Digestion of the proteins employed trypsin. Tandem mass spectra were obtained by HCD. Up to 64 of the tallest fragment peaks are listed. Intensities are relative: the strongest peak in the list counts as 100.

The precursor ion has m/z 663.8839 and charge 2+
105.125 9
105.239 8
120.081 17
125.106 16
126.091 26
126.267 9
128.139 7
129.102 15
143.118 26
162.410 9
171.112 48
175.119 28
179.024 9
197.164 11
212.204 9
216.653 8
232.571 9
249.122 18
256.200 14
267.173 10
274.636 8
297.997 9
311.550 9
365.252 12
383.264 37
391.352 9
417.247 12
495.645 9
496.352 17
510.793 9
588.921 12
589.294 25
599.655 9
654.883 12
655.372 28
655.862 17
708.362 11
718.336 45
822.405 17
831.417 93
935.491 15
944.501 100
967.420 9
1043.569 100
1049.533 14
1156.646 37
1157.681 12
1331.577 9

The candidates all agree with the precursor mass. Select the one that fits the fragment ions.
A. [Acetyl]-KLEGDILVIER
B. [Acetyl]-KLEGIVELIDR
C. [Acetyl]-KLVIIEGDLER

Pick C, [Acetyl]-KLVIIEGDLER.

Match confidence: almost certain
Marked peaks: 143.12 is a1 | 171.11 is b1 | 175.12 is y1 | 256.20 is a2 | 267.17 is b2-NH3 | 365.25 is b3-H2O | 383.26 is b3 | 417.25 is y3 | 496.35 is b4 | 589.29 is y5 | 654.88 is precursor-H2O 2+ | 655.37 is precursor-NH3 2+ | 718.34 is y6 | 831.42 is y7 | 944.50 is y8 | 1043.57 is y9 | 1156.65 is y10